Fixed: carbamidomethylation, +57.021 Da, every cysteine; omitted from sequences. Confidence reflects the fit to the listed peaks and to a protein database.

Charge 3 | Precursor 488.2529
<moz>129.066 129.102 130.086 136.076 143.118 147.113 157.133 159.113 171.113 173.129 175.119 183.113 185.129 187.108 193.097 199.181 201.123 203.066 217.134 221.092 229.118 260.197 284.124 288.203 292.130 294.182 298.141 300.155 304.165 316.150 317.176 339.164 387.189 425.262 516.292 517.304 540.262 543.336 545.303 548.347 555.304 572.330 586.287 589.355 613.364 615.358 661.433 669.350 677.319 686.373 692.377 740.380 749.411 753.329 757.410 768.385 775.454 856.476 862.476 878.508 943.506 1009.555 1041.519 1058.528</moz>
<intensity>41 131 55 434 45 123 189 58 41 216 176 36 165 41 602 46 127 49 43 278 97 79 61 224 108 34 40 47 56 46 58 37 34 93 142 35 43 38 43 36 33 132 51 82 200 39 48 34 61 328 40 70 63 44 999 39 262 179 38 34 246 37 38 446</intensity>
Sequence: GYALDSVANFHLR (almost certain)
Share of listed intensity explained: 69%
Backbone bonds with an ion: 11 of 12
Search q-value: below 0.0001
From protein: Malonyl-CoA decarboxylase C-terminal domain-containing protein (g.17887, A0A1B6GPL9)
Order taken from the database: G1-Y2
Ions assigned: {"136.08": "imm(Y)", "143.12": "internal VA-28", "157.13": "internal AL-28", "159.11": "internal SV-28", "171.11": "internal VA", "175.12": "y1", "185.13": "internal AL", "187.11": "internal SV", "193.10": "a2", "201.12": "internal LD-28", "203.07": "internal DS", "221.09": "b2", "229.12": "internal LD", "288.20": "y2", "292.13": "b3", "298.14": "internal LDS-18", "300.16": "internal ALD", "316.15": "internal LDS", "387.19": "internal ALDS", "425.26": "y3", "555.30": "y4-17", "572.33": "y4", "669.35": "y5-17", "686.37": "y5", "740.38": "y6-17", "757.41": "y6", "856.48": "y7", "943.51": "y8", "1041.52": "y9-17", "1058.53": "y9"}

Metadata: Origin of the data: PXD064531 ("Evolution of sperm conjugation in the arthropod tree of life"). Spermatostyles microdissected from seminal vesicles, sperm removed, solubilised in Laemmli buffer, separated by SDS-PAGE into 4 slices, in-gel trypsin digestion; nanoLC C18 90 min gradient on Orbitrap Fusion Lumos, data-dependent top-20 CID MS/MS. Sample details: organism: Cuerna striata; material: spermatostyles (pooled from several males); extract: SDS-PAGE gel slice, in-gel tryptic digest; fraction: gel slice 2. Peptides were generated by digestion with trypsin. What were the spectra measured on? Orbitrap Fusion Lumos.